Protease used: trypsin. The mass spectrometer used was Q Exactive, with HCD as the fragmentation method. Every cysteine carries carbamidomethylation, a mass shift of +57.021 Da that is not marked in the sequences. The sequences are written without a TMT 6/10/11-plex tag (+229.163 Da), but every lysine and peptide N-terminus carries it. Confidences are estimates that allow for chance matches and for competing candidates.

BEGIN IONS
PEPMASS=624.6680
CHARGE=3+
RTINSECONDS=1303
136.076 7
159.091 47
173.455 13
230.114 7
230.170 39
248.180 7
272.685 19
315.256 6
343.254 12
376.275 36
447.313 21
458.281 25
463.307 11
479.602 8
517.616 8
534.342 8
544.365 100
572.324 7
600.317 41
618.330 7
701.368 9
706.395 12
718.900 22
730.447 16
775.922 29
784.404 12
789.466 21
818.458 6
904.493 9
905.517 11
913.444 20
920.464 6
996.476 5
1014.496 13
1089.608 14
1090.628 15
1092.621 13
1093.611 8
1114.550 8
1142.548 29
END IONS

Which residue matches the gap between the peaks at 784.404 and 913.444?
It works out to 129.040, which fits glutamate (E) (residue mass 129.043).

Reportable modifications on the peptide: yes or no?
No, none.

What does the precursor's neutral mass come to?
1870.982 Da, from (m/z − 1.00728) × 3.

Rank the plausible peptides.
PGSEPSETQWPAK
Reliability: 99%
Close rivals: none in contention

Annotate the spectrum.
y3+ = 544.365, imm(W) = 159.091, b4+ = 600.317, cleaved tag = 230.170, y1+ = 376.275, b9+ = 1142.548, y2+ = 447.313, b7+ = 913.444, y3++ = 272.685, y4+ = 730.447, b8+ = 1014.496, b6+ = 784.404, y10++ = 701.368, a9+ = 1114.550, a4+ = 572.324, int(TQ) = 230.114, b8-H2O+ = 996.476

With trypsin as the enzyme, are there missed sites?
None.

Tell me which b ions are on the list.
b4, b6, b7, b8 and b9.